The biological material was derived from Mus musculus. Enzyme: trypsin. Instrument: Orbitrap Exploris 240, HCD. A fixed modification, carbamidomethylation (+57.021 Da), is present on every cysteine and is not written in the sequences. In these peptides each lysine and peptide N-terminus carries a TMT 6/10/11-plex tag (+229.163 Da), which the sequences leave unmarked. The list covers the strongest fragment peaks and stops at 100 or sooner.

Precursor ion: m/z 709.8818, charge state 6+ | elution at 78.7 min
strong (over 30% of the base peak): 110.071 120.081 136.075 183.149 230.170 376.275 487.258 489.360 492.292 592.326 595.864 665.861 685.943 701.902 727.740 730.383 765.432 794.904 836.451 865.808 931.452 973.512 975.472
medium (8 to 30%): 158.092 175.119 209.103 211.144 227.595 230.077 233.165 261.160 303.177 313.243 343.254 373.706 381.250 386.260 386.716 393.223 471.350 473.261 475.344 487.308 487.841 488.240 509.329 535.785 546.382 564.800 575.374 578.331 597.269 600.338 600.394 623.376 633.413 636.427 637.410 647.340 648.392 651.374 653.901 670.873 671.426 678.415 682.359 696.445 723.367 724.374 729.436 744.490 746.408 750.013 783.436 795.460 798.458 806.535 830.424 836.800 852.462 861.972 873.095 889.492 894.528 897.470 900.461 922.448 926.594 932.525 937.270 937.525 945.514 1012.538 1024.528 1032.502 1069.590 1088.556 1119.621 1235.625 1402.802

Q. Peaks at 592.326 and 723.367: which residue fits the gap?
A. The gap amounts to 131.041; the matching residue is methionine (M) at residue mass 131.040.

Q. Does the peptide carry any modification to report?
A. No modifications to list.

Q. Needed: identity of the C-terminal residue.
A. Arginine (R)

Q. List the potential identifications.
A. FSQMLHPIFEEASDVIKEEYPDKNQVVFAR (0.99)

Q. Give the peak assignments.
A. 175.12 is y1 | 393.22 is y3 | 492.29 is y4 | 595.86 is y8(2+) | 1402.80 is y10 | 701.90 is y10(2+) | 783.44 is y11(2+) | 727.74 is y14(3+) | 765.43 is y15(3+) | 798.46 is y16(3+) | 836.80 is y17(3+) | 865.81 is y18(3+) | 889.49 is y19(3+) | 1024.53 is y22(3+) | 592.33 is b3 | 723.37 is b4 | 836.45 is b5 | 973.51 is b6 | 487.26 is b6(2+) | 535.79 is b7(2+) | 665.86 is b9(2+) | 730.38 is b10(2+) | 794.90 is b11(2+) | 830.42 is b12(2+) | 931.45 is b14(2+) | 158.09 is y1-NH3 | 922.45 is b14-H2O(2+) | 945.51 is a6 | 183.15 is internal PI-CO | 211.14 is internal PI | 233.17 is internal IF-CO | 261.16 is internal IF | 471.35 is internal IK | 487.31 is internal KE | 600.39 is internal IKE | 729.44 is internal IKEE | 110.07 is imm(H) | 120.08 is imm(F) | 136.08 is imm(Y) | 230.17 is cleaved tag